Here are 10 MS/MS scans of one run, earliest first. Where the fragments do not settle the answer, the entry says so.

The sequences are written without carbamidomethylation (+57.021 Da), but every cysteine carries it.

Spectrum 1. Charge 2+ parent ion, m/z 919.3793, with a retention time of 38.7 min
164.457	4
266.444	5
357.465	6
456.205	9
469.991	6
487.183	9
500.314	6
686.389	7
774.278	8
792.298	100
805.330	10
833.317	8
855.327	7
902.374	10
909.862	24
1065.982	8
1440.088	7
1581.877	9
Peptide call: no reliable match
Neutral mass: 1836.744 Da

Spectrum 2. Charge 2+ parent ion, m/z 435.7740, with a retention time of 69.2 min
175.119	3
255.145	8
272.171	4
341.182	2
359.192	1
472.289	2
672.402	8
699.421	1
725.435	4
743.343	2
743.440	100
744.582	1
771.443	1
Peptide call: VVSIPTVR
Match confidence: 75%
Neutral mass: 869.533 Da
Identified fragments:
  175.119 y(1)
  472.289 y(4)
  672.402 y(6)

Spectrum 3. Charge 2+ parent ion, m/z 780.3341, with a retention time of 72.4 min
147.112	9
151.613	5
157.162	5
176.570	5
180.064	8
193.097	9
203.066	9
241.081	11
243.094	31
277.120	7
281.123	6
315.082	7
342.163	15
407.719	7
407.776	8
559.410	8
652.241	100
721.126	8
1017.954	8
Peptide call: no confident match
Neutral mass: 1558.654 Da

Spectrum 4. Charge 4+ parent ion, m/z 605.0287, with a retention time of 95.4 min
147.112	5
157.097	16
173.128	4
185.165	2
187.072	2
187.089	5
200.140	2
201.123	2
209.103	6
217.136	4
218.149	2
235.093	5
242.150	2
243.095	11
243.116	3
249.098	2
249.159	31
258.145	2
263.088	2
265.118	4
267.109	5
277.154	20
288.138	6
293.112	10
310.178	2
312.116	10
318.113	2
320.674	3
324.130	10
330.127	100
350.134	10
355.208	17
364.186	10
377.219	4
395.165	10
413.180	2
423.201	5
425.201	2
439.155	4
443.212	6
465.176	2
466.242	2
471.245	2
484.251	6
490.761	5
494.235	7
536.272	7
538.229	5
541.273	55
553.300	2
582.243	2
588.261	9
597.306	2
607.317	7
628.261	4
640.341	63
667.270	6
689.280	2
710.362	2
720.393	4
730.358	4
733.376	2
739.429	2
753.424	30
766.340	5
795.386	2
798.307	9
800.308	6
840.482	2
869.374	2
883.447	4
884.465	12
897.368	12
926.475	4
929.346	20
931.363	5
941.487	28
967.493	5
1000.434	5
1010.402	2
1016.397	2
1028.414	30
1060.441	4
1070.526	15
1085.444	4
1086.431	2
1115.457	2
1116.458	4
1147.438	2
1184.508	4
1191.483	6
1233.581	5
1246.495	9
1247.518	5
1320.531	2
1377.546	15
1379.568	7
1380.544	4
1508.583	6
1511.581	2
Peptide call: GVMMVEHGDEVYEGMIVGEHAK
Match confidence: 90%
PTMs: none; Neutral mass: 2416.086 Da; Order not fixed by the main ion series: G1-V2, M4-E10
Identified fragments:
  147.112 y(1)
  157.097 b(2)
  200.140 y(2)-H2O
  201.123 y(2)-NH3
  218.149 y(2)
  288.138 b(3)
  318.113 internal EGM
  320.674 y(6) 2+
  324.130 internal EHG
  350.134 internal YEG
  355.208 y(3)
  377.219 y(7) 2+
  395.165 internal GEHA
  423.201 internal VEHG
  439.155 internal EHGD
  466.242 y(4)-H2O
  471.245 y(9) 2+
  484.251 y(4)
  541.273 y(5)
  640.341 y(6)
  753.424 y(7)
  766.340 b(7)-H2O
  884.465 y(8)
  941.487 y(9)
  1070.526 y(10)
  1085.444 b(10)
  1184.508 b(11)
  1233.581 y(11)
Probable second peptide in the scan: MREEIAPVYLAPEYK, 3+, precursor 603.65. Ions: y(2) 310.178, y(4) 536.272, y(6) 720.393, b(6) 730.358, b(8) 926.475

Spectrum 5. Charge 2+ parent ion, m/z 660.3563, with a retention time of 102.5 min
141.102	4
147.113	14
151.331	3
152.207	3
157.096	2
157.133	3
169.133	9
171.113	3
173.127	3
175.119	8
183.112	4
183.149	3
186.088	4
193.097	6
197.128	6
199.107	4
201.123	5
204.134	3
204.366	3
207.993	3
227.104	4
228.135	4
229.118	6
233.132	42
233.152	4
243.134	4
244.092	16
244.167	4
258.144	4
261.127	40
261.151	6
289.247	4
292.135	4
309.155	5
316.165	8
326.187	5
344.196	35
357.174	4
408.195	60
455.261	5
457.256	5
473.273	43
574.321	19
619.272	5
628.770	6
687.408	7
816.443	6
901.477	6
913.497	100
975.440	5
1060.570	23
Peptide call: no peptide assigned
Neutral mass: 1318.698 Da
Some peaks fit a peptide that may have been co-isolated: M(ox)LFPEITPTQK, 2+, precursor 660.85. Ions: y(1) 147.113, b(2) 261.127, b(3) 408.195, y(4) 473.273, y(5) 574.321, y(6) 687.408, y(7) 816.443, y(8) 913.497, y(9) 1060.570

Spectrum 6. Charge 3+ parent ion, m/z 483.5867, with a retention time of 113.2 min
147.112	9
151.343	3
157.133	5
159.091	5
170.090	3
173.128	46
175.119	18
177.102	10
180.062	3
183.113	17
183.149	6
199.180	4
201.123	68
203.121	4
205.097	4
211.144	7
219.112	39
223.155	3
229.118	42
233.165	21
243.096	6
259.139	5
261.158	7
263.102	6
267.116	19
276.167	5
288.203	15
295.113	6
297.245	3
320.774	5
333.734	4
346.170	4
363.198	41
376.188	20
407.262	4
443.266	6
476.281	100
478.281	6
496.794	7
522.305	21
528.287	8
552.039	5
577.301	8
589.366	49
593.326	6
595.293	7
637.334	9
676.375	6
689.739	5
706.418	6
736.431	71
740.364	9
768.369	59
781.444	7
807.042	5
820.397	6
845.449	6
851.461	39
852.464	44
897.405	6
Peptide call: not identified
Neutral mass: 1447.738 Da
Some peaks fit a peptide that may have been co-isolated: LDFLLSTR, 2+, precursor 482.78. Ions: y(1) 175.119, b(2) 229.118, y(2) 276.167, y(3) 363.198, b(3) 376.188, y(4) 476.281, y(5) 589.366, y(6) 736.431, y(7) 851.461

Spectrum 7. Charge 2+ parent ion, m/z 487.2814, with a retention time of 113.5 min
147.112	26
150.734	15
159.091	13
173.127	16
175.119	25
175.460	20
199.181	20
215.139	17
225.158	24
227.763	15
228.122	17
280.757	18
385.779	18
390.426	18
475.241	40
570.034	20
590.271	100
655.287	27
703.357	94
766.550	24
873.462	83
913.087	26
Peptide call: not identified
Neutral mass: 972.548 Da

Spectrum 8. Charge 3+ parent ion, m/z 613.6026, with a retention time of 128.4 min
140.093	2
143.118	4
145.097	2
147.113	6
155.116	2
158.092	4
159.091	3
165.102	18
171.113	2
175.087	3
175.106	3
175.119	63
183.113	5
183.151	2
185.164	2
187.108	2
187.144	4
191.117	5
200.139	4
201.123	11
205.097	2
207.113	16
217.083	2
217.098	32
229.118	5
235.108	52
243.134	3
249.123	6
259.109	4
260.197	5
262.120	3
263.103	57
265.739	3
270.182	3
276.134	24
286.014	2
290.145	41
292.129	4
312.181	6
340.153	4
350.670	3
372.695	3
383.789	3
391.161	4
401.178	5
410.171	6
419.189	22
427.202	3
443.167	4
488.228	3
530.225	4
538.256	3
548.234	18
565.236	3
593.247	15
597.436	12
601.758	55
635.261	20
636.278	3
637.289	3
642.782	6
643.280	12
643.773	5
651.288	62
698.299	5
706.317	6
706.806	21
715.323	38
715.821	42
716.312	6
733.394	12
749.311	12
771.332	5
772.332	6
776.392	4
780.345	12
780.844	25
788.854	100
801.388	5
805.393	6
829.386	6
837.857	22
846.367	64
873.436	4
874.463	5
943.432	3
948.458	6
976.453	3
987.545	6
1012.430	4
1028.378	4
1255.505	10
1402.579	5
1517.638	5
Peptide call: unassigned
Neutral mass: 1837.786 Da

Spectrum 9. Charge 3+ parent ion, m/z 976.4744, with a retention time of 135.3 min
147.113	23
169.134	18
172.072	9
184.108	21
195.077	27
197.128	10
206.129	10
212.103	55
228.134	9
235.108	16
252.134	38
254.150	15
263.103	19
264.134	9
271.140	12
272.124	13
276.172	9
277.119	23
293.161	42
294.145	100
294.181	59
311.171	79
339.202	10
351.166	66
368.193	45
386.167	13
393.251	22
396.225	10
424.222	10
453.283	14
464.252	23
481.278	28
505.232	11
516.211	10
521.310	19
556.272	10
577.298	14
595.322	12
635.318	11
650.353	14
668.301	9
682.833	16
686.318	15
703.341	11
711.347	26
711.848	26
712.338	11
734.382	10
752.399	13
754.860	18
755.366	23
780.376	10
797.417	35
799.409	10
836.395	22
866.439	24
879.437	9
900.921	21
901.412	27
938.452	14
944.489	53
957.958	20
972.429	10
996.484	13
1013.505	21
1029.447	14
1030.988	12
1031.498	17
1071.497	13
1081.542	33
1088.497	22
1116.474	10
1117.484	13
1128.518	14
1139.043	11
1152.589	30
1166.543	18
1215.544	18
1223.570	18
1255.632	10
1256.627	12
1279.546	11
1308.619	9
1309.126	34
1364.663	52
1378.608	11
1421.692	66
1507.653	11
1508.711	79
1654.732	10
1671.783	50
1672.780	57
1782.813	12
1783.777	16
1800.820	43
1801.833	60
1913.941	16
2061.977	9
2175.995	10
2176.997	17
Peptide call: NPVGLNGVDFIEYSGPDAHFFEQVFK via the M+1 peak
Match confidence: 90%
PTMs: none; Neutral mass: 2926.401 Da (M+1 peak); Order not fixed by the main ion series: N1-P2, G7-V8, P16-D17
Identified fragments:
  147.113 y(1)
  172.072 internal NG
  184.108 a(2)
  195.077 b(2)-NH3
  197.128 y(3) 2+
  212.103 b(2)
  228.134 internal LN
  235.108 internal DF-CO
  254.150 internal PVG
  263.103 internal DF
  271.140 internal NGV
  272.124 internal GVD
  276.172 y(2)-H2O
  277.119 internal FE
  293.161 b(3)-H2O
  294.145 b(3)-NH3
  294.181 y(2)
  311.171 b(3)
  351.166 b(4)-NH3
  368.193 b(4)
  386.167 internal NGVD
  393.251 y(3)
  453.283 a(5)
  464.252 b(5)-NH3
  481.278 b(5)
  505.232 internal DFIE
  521.310 y(4)
  595.322 b(6)
  635.318 b(7)-NH3
  650.353 y(5)
  682.833 y(11) 2+
  711.347 y(12) 2+
  711.848 y(12) 2+ iso1
  734.382 b(8)-NH3
  754.860 y(13) 2+
  755.366 y(13) 2+ iso1
  797.417 y(6)
  836.395 y(14) 2+
  866.439 b(9)
  900.921 y(15) 2+
  944.489 y(7)
  996.484 b(10)-NH3
  1013.505 b(10)
  1030.988 y(17) 2+
  1031.498 y(17) 2+ iso1
  1081.542 y(8)
  1088.497 y(18) 2+
  1139.043 b(21) 2+
  1152.589 y(9)
  1166.543 y(20) 2+
  1223.570 y(21) 2+
  1255.632 b(12)
  1256.627 b(12) iso1
  1308.619 y(23) 2+
  1309.126 y(23) 2+ iso1
  1364.663 y(11)
  1421.692 y(12)
  1508.711 y(13)
  1654.732 y(14)-NH3
  1671.783 y(14)
  1672.780 y(14) iso1
  1782.813 y(15)-H2O
  1783.777 y(15)-NH3
  1800.820 y(15)
  1801.833 y(15) iso1
  2175.995 y(18)
  2176.997 y(18) iso1

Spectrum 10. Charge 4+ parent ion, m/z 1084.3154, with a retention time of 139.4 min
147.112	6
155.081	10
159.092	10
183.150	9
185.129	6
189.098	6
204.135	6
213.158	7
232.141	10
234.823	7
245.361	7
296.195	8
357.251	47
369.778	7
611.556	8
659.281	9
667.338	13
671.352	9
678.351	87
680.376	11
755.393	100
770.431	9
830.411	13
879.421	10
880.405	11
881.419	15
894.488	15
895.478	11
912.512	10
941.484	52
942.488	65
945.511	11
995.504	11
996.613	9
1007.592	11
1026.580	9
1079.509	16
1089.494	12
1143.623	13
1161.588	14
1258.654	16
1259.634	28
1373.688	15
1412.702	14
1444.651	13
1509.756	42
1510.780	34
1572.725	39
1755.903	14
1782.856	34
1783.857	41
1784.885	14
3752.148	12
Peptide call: ALSLLTETTLPEWYDLERPASVEPLPGPPAFLYYQATGK
Match confidence: 90%
PTMs: none; Protein: Uncharacterized protein (Bd2534, Q6MK76); Neutral mass: 4333.232 Da; Order not fixed by the main ion series: A1-L2, S3-L25, A30-L32, Y34-T37
Identified fragments:
  147.112 y(1)
  159.092 immonium W
  185.129 b(2)
  204.135 y(2)
  667.338 y(6)
  678.351 y(12) 2+
  755.393 y(14) 2+
  830.411 y(7)
  912.512 b(9)-H2O
  1161.588 y(10)
  1258.654 y(11)
  1412.702 y(13)
  1509.756 y(14)

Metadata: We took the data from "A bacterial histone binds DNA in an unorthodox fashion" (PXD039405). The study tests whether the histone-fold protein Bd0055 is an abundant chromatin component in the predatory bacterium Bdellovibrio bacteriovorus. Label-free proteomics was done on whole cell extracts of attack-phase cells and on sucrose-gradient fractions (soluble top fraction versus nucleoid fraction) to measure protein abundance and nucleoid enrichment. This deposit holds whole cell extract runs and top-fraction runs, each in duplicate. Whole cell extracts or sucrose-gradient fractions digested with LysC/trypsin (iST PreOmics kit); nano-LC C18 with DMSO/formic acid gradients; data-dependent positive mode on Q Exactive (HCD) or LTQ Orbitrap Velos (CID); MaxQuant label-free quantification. Sample details: organism: Bdellovibrio bacteriovorus; material: cells; extract: whole cell extract; method: Q Exactive, HCD, 120 min gradient. Protease: trypsin. The experiment used HCD for fragmentation.